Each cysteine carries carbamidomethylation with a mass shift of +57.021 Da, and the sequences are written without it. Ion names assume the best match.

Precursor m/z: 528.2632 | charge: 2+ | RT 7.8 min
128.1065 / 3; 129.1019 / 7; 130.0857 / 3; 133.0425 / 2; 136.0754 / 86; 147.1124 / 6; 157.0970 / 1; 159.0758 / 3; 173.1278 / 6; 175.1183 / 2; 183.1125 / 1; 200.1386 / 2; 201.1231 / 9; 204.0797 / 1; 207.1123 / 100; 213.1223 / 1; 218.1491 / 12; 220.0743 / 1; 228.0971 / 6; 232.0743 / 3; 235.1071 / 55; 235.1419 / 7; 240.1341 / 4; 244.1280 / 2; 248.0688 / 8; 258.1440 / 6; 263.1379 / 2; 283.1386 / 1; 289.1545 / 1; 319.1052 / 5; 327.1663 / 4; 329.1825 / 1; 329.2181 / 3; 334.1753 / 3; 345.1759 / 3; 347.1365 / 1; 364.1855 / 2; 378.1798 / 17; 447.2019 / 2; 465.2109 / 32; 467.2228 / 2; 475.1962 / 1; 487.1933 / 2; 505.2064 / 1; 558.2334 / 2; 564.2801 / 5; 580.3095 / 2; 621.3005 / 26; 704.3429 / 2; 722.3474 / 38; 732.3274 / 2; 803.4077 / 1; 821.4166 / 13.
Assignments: 147.11 = y1 | 218.15 = y2 | 378.18 = y3 | 465.21 = y4 | 564.28 = y5 | 621.30 = y6 | 722.35 = y7 | 821.42 = y8 | 235.11 = b2 | 334.18 = b3 | 129.10 = y1-H2O | 130.09 = y1-NH3 | 200.14 = y2-H2O | 201.12 = y2-NH3 | 447.20 = y4-H2O | 704.34 = y7-H2O | 803.41 = y8-H2O | 207.11 = a2 | 157.10 = int. GV | 159.08 = int. TG | 204.08 = int. CA-CO | 220.07 = int. SC-CO | 232.07 = int. CA | 235.14 = int. YV-CO | 240.13 = int. VTG-H2O | 244.13 = int. GVS | 248.07 = int. SC | 258.14 = int. VTG | 263.14 = int. YV | 319.11 = int. SCA | 345.18 = int. TGVS | 347.14 = int. VSC | 364.19 = int. YVT | 133.04 = C(cam) immonium | 136.08 = Y immonium
Possible sequences:
#1 AYVTGVSCAK (99%)
Elemental formula: C45H74N12O15S
Theoretical neutral mass: 1054.5117 Da
Mass error: +0.1 ppm
Matched intensity: 91%
Neutral mass: 1054.512 Da
Termini: one end was not made by the enzyme
Order not fixed by the main ion series: A1-Y2

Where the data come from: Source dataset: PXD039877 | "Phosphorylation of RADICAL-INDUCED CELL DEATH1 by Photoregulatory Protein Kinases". In terms of species, the sample is from Arabidopsis thaliana. Sample details: material: recombinant GST-RCD1 protein; extract: TiO2 phosphopeptide enrichment. The peptides result from digestion with trypsin. Instrument = Q Exactive HF; fragmentation = HCD.